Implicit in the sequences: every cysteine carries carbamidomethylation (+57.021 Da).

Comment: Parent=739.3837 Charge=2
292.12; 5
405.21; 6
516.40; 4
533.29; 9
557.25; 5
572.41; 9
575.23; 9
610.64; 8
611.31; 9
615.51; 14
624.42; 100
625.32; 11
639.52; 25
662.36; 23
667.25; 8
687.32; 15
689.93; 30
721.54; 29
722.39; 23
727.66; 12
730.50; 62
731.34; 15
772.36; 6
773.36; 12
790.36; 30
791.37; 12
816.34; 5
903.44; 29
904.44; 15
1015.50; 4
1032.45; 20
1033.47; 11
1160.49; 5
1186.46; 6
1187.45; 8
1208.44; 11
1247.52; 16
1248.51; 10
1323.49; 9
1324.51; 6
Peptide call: VMSQEIQEQLHK[Label:13C(6)15N(2)], near certain
Formula: C56[13C]6H104N16[15N]2O21S
Theoretical neutral mass: 1476.7486 Da
Error: +2.9 ppm
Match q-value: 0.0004
Protein match: Cytoplasmic dynein 1 heavy chain 1 (DYNC1H1, Q14204)
Protein positions: 3255-3266
Neutral mass: 1476.753 Da
Explained peaks:
292.12; 5 (y2)
405.21; 6 (y3)
516.40; 4 (?)
533.29; 9 (y4)
557.25; 5 (b5-H2O)
572.41; 9 (?)
575.23; 9 (b5)
610.64; 8 (?)
611.31; 9 (?)
615.51; 14 (y10-H2O^2+)
624.42; 100 (y10^2+)
625.32; 11 (?)
639.52; 25 (?)
662.36; 23 (y5)
667.25; 8 (?)
687.32; 15 (?)
689.93; 30 (y11^2+)
721.54; 29 (?)
722.39; 23 (?)
727.66; 12 (?)
730.50; 62 (prec-H2O^2+)
731.34; 15 (?)
772.36; 6 (y6-H2O)
773.36; 12 (y6-NH3)
790.36; 30 (y6)
791.37; 12 (y6 iso1)
816.34; 5 (b7)
903.44; 29 (y7)
904.44; 15 (y7 iso1)
1015.50; 4 (y8-NH3)
1032.45; 20 (y8)
1033.47; 11 (y8 iso1)
1160.49; 5 (y9)
1186.46; 6 (b10)
1187.45; 8 (?)
1208.44; 11 (?)
1247.52; 16 (y10)
1248.51; 10 (y10 iso1)
1323.49; 9 (b11)
1324.51; 6 (b11 iso1)

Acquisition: Organism: Homo sapiens. The sample: strain: 293T; material: cell lysate; extract: streptavidin affinity purification. For digestion, trypsin was used. The mass spectrometer used for acquisition was LTQ Orbitrap Velos. Expect fragment mass errors of up to 0.5 m/z.